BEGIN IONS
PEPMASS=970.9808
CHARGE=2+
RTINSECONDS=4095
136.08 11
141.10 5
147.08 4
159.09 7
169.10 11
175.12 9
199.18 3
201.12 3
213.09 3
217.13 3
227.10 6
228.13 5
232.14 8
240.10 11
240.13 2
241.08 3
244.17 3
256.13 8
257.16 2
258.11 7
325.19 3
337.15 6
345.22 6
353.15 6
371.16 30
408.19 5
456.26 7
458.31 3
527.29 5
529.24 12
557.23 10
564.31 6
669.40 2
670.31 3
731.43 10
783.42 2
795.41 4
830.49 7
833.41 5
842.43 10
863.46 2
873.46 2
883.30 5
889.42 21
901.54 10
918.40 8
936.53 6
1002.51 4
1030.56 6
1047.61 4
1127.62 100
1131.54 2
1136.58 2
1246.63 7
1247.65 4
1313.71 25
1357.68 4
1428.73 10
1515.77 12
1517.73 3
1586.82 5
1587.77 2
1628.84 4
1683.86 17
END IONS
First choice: EQPASDWPEAVC(+57.02)LLIGR, probability 0.99
Backbone bonds with an ion: 14 of 16
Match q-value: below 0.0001
From protein: Anaphase-promoting complex subunit 1 (ANAPC1, Q9H1A4)
Protein positions: 964-980
Taxon: Homo sapiens
Residues whose order the peaks leave open: E1-Q2, C12-L13
Fragment matches:
175.12  y1 +R
232.14  y2 +G
345.22  y3 +I
458.31  y4 +L
731.43  y6 +C(+57.02)L
830.49  y7 +V
901.54  y8 +A
1030.56  y9 +E
1127.62  y10 +P
564.31  y10++
1313.71  y11 +W
1428.73  y12 +D
1515.77  y13 +S
1586.82  y14 +A
1683.86  y15 +P
842.43  y15++
258.11  b2 +EQ
240.10  b2-H2O
241.08  b2-NH3
337.15  b3-H2O
408.19  b4-H2O
141.10  internal PA-CO
169.10  internal PA
227.10  internal PE
256.13  internal PAS
371.16  internal PASD
557.23  internal PASDW
159.09  imm. W

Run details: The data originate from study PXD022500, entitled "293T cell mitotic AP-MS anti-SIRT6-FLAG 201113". Organism(s): Homo sapiens. Sample conditions: strain: HEK293T; material: cells; treatment: paclitaxel (mitotic arrest); time: mitosis; medium: DMEM with 10% fetal bovine serum; extract: anti-FLAG immunoprecipitation, in-gel digest. The sample was digested using trypsin. Spectra from Q Exactive HF, fragmentation method HCD.